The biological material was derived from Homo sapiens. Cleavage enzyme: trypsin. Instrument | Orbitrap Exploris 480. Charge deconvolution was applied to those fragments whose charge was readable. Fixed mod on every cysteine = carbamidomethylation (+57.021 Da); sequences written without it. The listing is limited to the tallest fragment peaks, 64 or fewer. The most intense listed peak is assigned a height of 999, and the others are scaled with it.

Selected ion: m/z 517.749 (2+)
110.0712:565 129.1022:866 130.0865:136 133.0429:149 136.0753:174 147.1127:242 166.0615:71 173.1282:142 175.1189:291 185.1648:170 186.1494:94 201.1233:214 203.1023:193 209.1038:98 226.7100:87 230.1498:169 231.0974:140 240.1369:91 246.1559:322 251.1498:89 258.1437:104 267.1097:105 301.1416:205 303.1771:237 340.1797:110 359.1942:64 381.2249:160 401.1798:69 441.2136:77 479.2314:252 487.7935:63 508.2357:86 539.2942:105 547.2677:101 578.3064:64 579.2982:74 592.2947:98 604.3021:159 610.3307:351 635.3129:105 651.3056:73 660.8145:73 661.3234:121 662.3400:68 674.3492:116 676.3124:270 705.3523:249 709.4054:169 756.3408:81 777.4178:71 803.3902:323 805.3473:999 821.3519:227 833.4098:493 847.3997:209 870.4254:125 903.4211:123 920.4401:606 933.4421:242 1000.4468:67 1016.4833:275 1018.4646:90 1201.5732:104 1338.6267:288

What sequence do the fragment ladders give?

The uncharged mass of the precursor at m/z 517.749 (2+) is 1033.483 Da.

From a start of water plus a proton (19.018), the y ions read from the C-terminal end:
y1 175.1189: +156.1011 = R
y2 246.1559: +71.0370 = A
y4 547.2677: +301.1118 = a gap that may be D + W (this step gives no order)
y6 805.3473: +258.0796 = perhaps E + E
y7 933.4421: +128.0948 = K
Spacing between the final y ion and MH+: 101.05 = T

Take a proton (1.007) as the start and read the b series from the N-terminus:
b2 230.1498: +229.1425 = a gap that may be K + T (this step gives no order)
b3 359.1942: +129.0444 = E

b 359.1942 plus y 547.2677 differs from the neutral mass plus two protons by 129.04 = E

So far the sequence reads TKEE[301.1118 Da]AR, with masses in place of the unread parts.

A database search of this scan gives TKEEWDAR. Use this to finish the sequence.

WD weighs 301.106, for the gap of 301.1118.
Whole peptide: calculated 1033.483 Da, measured 1033.483.

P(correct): 0.99
Identified fragments:
805.3473 y6
246.1559 y2
175.1189 y1
933.4421 y7
230.1498 b2
547.2677 y4
359.1942 b3